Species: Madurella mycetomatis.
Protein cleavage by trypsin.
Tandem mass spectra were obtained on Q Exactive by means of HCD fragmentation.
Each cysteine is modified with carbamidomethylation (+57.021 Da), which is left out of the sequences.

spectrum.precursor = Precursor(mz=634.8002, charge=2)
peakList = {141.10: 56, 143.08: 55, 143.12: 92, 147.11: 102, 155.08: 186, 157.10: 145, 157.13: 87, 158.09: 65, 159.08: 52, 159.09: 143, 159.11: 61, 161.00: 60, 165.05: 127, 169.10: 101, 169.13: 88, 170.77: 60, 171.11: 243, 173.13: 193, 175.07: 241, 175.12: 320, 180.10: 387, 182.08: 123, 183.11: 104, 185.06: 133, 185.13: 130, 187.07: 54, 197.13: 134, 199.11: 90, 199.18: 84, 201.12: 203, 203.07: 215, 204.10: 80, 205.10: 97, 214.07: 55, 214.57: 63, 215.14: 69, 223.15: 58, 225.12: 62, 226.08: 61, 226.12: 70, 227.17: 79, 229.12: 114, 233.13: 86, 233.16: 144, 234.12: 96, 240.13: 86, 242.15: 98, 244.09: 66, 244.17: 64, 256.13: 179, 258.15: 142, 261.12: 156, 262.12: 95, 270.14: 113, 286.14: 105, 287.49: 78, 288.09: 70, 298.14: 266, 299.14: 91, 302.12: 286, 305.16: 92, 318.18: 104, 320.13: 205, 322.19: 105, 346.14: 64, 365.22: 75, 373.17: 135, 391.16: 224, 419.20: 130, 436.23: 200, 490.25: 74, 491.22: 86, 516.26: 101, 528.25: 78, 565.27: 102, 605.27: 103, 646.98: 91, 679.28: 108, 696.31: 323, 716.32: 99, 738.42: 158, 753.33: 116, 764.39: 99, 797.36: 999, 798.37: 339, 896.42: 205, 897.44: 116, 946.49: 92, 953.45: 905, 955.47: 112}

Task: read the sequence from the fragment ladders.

Given a precursor m/z of 634.8002 and a charge of 2+, the neutral mass equals 1267.586 Da.

Beginning at water plus a proton (19.018), read the y ions from the C-terminus:
y1 175.12: +156.10 = R
y2 322.19: +147.07 = F
y3 436.23: +114.04 = N
y4 565.27: +129.04 = E
y5 696.31: +131.04 = M
y6 797.36: +101.05 = T
y7 896.42: +99.06 = V
y8 953.45: +57.03 = G
MH+ exceeds the last y ion by 315.14, corresponding to a gap, not read here

b series, N-terminal residue first, counted from a proton (1.007):
b2 203.07: +202.06 = perhaps A + M, or D + S (order unknown)
b4 373.17: +170.10 = perhaps A + V, or G + L/I (order unknown)

Given the precursor mass, the b ion at 203.07 and the y ion at 953.45 break bonds that are 113.08 apart: L/I

From these steps alone: [202.06 Da]LGVTMENFR. Leu and Ile weigh the same, so both are written L.

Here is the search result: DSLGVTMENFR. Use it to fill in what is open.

202.06 = DS (calculated 202.059)
The whole peptide comes to 1267.587 Da, against 1267.586 measured.

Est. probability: 0.99
Explained peaks:
175.12 → y(1)
322.19 → y(2)
436.23 → y(3)
565.27 → y(4)
696.31 → y(5)
797.36 → y(6)
896.42 → y(7)
953.45 → y(8)
203.07 → b(2)
373.17 → b(4)
158.09 → y(1)-NH3
305.16 → y(2)-NH3
419.20 → y(3)-NH3
679.28 → y(5)-NH3
185.06 → b(2)-H2O
298.14 → b(3)-H2O
175.07 → a(2)
240.13 → int. SLG-H2O
258.15 → int. SLG
391.16 → int. ENF